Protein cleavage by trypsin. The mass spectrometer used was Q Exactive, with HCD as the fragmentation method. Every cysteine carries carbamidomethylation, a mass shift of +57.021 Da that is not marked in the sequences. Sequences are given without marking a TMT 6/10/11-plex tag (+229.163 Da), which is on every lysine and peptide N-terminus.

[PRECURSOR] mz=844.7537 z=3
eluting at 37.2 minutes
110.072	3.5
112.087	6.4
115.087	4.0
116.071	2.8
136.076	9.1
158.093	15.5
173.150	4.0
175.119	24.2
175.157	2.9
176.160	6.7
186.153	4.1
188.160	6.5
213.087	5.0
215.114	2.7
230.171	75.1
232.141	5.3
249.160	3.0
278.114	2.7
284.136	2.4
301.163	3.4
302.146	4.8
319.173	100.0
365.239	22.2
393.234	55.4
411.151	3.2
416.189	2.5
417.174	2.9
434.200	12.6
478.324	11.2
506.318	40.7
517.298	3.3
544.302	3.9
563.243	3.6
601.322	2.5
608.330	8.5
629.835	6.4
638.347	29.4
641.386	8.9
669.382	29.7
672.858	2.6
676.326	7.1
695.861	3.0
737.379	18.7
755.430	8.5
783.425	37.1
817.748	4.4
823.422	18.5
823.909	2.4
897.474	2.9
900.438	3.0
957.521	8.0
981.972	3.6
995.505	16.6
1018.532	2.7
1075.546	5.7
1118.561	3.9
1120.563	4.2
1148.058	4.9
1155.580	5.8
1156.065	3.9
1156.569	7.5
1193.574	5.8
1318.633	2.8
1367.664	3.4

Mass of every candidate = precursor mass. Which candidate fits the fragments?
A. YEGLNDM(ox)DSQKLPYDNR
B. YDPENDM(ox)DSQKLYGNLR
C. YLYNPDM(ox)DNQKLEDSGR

C. Looking at matched b and y ions, we get 2 for A, 2 for B and 14 for C.

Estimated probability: 0.99
Peak assignments:
319.173 → y3+
230.171 → intact tag
393.234 → b1+
506.318 → b2+
783.425 → b4+
669.382 → b3+
638.347 → y9++
175.119 → y1+
365.239 → a1+
823.422 → parent-CH4SO+++
995.505 → b6+
158.093 → y1-NH3+
434.200 → y4+
478.324 → a2+
136.076 → imm(Y)
641.386 → a3+
755.430 → a4+
676.326 → y6+
112.087 → imm(R-NH3)
629.835 → y9-NH3++
1193.574 → b8-CH4SO+
232.141 → y2+
213.087 → internal PD
302.146 → y3-NH3+
563.243 → y5+
301.163 → y3-H2O+
517.298 → y7++
695.861 → y10++
417.174 → y4-NH3+
278.114 → internal YN
215.114 → y2-NH3+
416.189 → y4-H2O+